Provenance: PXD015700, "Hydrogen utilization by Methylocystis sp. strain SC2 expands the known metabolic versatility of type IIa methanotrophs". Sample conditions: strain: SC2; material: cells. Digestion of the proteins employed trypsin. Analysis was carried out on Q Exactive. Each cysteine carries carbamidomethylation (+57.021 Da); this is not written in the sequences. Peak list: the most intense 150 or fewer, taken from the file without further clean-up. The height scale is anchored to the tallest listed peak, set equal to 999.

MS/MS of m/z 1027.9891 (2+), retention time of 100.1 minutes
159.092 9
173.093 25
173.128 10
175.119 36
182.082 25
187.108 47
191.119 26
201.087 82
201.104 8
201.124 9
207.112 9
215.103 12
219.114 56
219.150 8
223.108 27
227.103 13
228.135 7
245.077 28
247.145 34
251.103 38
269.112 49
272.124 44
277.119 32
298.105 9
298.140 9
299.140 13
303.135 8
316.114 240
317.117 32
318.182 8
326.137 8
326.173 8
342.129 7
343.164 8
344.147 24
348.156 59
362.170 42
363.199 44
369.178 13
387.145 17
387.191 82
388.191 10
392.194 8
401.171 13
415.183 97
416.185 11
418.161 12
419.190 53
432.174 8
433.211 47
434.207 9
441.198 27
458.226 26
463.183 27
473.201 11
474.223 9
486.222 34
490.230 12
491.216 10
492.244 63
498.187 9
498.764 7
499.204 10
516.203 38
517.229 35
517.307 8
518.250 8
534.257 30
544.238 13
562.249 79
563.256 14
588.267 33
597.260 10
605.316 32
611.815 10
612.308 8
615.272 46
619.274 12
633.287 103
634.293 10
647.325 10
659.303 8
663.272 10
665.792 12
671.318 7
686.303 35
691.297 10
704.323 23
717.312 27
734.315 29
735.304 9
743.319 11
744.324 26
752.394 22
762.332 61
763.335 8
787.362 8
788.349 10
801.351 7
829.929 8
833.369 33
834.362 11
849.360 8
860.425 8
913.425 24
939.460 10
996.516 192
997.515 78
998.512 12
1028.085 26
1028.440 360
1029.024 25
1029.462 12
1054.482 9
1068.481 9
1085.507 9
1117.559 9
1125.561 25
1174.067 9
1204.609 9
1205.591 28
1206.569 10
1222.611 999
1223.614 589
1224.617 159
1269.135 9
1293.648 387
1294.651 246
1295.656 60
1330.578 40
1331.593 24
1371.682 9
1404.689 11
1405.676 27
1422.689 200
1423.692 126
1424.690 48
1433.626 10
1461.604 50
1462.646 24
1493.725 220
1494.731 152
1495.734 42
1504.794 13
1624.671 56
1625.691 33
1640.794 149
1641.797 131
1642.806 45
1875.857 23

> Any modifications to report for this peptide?
No, there is none to report.

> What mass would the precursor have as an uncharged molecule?
2053.964 Da = 2 × (m/z − 1.00728).

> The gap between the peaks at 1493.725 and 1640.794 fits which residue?
Difference 147.069, in line with phenylalanine (F) (residue mass 147.068).

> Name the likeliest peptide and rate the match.
AEDVFAEAPEPFFIESTR
P(correct): 99%

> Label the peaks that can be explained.
175.12 y1
363.20 y3
492.24 y4
752.39 y6
996.52 y8
1125.56 y9
1222.61 y10
611.82 y10^2
1293.65 y11
647.33 y11^2
1422.69 y12
1493.73 y13
1640.79 y14
201.09 b2
316.11 b3
415.18 b4
562.25 b5
633.29 b6
762.33 b7
833.37 b8
1204.61 y10-18
1205.59 y10-17
1404.69 y12-18
1405.68 y12-17
298.11 b3-18
544.24 b5-18
615.27 b6-18
744.32 b7-18
173.09 a2
387.19 a4
534.26 a5
187.11 int. DV-28
191.12 int. FA-28
215.10 int. DV
219.11 int. FA
219.15 int. VF-28
227.10 int. PE
245.08 int. ED
247.15 int. VF
272.12 int. AEA
298.14 int. EAP
318.18 int. VFA
326.14 int. EDV-18
344.15 int. EDV
348.16 int. FAE
362.17 int. DVF
369.18 int. AEAP
392.19 int. PFF
419.19 int. FAEA
433.21 int. DVFA
491.22 int. EDVF
317.12 b3 M+1
388.19 a4 M+1
416.19 b4 M+1
563.26 b5 M+1
634.29 b6 M+1
763.34 b7 M+1
997.52 y8 M+1
998.51 y8 M+2
1223.61 y10 M+1
1224.62 y10 M+2
1294.65 y11 M+1
1295.66 y11 M+2
1423.69 y12 M+1
1424.69 y12 M+2
1494.73 y13 M+1
1495.73 y13 M+2
1641.80 y14 M+1
1642.81 y14 M+2

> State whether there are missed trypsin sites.
Zero missed sites.

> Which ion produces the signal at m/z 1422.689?
The peak at m/z 1422.689 belongs to y12, i.e. the last 12 residues (EAPEPFFIESTR), charge 1+.